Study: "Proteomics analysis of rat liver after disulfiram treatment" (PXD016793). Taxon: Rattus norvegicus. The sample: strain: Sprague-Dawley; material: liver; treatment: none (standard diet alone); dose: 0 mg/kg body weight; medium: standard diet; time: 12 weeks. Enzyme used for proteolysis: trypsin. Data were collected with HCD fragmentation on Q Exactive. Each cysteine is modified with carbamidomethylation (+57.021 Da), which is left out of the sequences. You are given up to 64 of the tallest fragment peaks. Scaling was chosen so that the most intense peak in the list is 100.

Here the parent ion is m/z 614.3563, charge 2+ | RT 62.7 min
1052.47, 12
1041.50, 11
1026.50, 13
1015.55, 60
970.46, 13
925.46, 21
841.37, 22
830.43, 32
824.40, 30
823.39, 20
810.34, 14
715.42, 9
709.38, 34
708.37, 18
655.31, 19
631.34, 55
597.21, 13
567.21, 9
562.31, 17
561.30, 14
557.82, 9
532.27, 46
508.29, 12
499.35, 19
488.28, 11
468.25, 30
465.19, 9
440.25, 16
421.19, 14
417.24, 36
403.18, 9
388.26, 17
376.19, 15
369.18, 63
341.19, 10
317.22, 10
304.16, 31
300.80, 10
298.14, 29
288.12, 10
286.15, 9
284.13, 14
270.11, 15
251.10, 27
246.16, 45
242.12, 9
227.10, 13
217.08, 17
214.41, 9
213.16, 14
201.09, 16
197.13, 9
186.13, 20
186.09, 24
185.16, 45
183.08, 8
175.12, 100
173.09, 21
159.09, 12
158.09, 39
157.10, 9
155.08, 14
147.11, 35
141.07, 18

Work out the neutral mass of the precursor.
It is 1226.698 Da, since (m/z − 1.00728) × 2 gives that value.

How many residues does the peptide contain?
Residues: 11.

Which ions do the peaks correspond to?
175.12  y1
488.28  y4
715.42  y6
830.43  y7
1015.55  y9
508.29  y9 2+
557.82  y10 2+
213.16  b2
158.09  y1-NH3
185.16  a2

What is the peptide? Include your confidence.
{"IVGKDNLEALR": "99%"}